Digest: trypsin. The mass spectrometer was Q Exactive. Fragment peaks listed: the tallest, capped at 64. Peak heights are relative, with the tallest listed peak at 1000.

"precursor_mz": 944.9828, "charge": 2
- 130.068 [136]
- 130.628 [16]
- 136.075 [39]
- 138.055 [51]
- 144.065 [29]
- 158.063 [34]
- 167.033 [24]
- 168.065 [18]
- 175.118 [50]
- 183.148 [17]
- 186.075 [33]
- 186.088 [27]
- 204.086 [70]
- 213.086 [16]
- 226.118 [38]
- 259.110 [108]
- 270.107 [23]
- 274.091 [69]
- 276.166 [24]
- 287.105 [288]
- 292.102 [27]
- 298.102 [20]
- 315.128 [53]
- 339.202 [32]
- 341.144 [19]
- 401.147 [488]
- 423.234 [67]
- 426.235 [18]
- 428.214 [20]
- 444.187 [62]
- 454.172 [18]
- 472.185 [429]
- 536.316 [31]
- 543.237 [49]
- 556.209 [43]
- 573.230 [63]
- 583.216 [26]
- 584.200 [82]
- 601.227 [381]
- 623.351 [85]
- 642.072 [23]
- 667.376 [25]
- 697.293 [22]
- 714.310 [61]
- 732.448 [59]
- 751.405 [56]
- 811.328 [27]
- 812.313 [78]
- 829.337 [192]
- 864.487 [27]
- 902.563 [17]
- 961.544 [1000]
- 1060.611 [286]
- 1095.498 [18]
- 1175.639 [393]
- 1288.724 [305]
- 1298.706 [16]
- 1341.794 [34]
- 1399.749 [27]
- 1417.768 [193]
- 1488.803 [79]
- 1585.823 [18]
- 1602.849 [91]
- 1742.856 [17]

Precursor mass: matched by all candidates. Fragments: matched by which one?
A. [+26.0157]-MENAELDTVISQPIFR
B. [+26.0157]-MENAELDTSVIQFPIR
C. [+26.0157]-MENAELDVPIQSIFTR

C

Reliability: 85%
Labelled peaks: 130.068 a1; 158.063 b1; 175.118 y1; 186.088 int NA; 259.110 a2; 276.166 y2; 287.105 b2; 315.128 int ENA; 339.202 int PIQ; 401.147 b3; 423.234 y3; 426.235 int PIQS; 428.214 int NAEL; 444.187 a4; 454.172 b4-H2O; 472.185 b4; 536.316 y4; 573.230 a5; 583.216 b5-H2O; 584.200 b5-NH3; 601.227 b5; 623.351 y5; 714.310 b6; 751.405 y6; 811.328 b7-H2O; 812.313 b7-NH3; 829.337 b7; 864.487 y7; 961.544 y8; 1060.611 y9; 1175.639 y10; 1288.724 y11; 1399.749 y12-H2O; 1417.768 y12; 1488.803 y13; 1585.823 y14-NH3; 1602.849 y14